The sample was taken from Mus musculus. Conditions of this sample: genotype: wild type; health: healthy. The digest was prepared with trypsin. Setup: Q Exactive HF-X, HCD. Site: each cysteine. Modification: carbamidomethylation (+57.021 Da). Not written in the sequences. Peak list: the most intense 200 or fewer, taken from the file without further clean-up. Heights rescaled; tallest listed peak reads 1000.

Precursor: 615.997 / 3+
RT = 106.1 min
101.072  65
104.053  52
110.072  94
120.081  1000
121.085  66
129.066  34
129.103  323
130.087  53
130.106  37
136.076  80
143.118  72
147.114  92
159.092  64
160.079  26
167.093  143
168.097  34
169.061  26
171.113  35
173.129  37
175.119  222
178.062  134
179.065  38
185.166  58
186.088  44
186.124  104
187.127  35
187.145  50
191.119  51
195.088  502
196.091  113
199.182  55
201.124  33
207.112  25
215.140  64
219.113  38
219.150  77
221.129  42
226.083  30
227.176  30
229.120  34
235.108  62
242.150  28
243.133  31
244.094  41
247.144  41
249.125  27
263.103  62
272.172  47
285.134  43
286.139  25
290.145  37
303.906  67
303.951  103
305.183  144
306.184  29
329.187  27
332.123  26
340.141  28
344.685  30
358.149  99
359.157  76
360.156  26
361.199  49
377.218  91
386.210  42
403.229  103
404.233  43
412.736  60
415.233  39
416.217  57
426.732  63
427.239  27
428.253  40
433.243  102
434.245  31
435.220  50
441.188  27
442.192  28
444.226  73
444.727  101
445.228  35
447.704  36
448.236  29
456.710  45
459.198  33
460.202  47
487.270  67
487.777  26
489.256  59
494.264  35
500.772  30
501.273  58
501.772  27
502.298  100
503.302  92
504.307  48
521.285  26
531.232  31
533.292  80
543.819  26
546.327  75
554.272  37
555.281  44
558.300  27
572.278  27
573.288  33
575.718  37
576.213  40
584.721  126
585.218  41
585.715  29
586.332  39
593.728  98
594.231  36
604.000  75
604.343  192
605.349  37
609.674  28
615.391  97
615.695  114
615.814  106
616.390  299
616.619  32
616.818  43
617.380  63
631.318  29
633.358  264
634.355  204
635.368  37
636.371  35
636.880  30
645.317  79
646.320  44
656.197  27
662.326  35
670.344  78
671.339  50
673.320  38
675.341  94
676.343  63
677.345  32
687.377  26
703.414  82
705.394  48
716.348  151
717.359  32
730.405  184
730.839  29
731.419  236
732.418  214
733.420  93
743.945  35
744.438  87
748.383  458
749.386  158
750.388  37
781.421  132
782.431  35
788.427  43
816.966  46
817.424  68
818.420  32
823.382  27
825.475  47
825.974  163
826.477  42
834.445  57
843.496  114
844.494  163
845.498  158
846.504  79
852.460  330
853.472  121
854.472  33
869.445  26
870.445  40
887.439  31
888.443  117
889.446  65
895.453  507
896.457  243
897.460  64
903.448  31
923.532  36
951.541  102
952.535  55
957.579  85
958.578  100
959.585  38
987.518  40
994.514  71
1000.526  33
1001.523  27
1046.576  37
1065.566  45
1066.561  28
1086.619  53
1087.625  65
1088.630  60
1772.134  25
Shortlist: {"TFKGSIFAVFDSIQSAK": "99%"}
Mods: none; Elemental formula: C86H132N20O25; Theoretical neutral mass: 1844.9672 Da; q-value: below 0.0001; From protein: Lupus La protein homolog (Ssb, P32067); Protein's organism: Mus musculus; Order not fixed by the main ion series: T1-F2, G4-F7, S15-A16
Peak assignments:
101.072  immonium Q
120.081  immonium F
121.085  immonium F M+1
129.103  y1-H2O
130.087  y1-NH3
130.106  y1-H2O M+1
147.114  y1
201.124  y2-NH3
221.129  a2
249.125  b2
305.183  y3
306.184  y3 M+1
377.218  b3
415.233  y4-H2O
416.217  y4-NH3
426.732  b8^2
433.243  y4
434.245  y4 M+1
448.236  y8^2
489.256  y9-NH3^2
533.292  y10^2
546.327  y5
633.358  y6
748.383  y7
749.386  y7 M+1
750.388  y7 M+2
781.421  b7
782.431  b7 M+1
834.445  b8-H2O
852.460  b8
895.453  y8
896.457  y8 M+1
897.460  y8 M+2
923.532  a9
951.541  b9
994.514  y9
1065.566  y10
1066.561  y10 M+1
Looks chimeric with: GHYTIGKEIIDLVLDR [z=3] - y1 175.119, b2 195.088, y2 290.145, b3 358.149, y3 403.229, b4 459.198, y4 502.298, y7 843.496